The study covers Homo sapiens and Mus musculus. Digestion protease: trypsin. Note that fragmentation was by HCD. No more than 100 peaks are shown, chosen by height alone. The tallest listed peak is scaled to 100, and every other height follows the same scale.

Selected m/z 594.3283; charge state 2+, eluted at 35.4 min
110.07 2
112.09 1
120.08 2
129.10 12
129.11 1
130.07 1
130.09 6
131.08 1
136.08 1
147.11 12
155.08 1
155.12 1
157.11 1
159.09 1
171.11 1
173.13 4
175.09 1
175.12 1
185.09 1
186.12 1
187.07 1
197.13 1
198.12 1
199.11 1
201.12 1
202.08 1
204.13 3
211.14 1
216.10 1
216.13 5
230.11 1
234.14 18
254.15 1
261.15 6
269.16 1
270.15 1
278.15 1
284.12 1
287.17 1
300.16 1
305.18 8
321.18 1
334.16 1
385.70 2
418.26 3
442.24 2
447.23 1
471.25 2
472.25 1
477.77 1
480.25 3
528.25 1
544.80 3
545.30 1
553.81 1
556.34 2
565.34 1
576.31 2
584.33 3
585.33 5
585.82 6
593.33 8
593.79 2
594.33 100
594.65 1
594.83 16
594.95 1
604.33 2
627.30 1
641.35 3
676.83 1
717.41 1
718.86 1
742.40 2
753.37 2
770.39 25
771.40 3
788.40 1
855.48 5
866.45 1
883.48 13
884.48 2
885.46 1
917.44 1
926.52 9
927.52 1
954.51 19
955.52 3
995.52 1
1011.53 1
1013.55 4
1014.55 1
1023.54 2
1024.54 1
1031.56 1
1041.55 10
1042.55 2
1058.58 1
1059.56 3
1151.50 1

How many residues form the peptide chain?
10 residues in total.

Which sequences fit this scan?
RWQIGEIASK, high, 99%

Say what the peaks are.
imm. R-17 = 112.09 | y1-18 = 129.10 | a1 = 129.11 | y1-17 = 130.09 | y1 = 147.11 | imm. W = 159.09 | internal-IG = 171.11 | internal-GE = 187.07 | y2-18 = 216.13 | y2 = 234.14 | y3-18 = 287.17 | internal-IGE = 300.16 | y3 = 305.18 | b5^2 = 321.18 | b6^2 = 385.70 | y4 = 418.26 | b7^2 = 442.24 | b3 = 471.25 | b3 M+1 = 472.25 | a4 = 556.34 | b4 = 584.33 | prec-18^2 = 585.33 | prec-17^2 = 585.82 | prec^2 = 594.33 | prec^2 M+1 = 594.83 | y6 = 604.33 | b5 = 641.35 | y7 = 717.41 | b6-17 = 753.37 | b6 = 770.39 | b6 M+1 = 771.40 | a7 = 855.48 | b7-17 = 866.45 | b7 = 883.48 | b7 M+1 = 884.48 | a8 = 926.52 | a8 M+1 = 927.52 | b8 = 954.51 | b8 M+1 = 955.52 | a9 = 1013.55 | a9 M+1 = 1014.55 | b9-18 = 1023.54 | b9-18 M+1 = 1024.54 | y9 = 1031.56 | b9 = 1041.55 | b9 M+1 = 1042.55

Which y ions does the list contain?
y1, y2, y3, y4, y6, y7 and y9.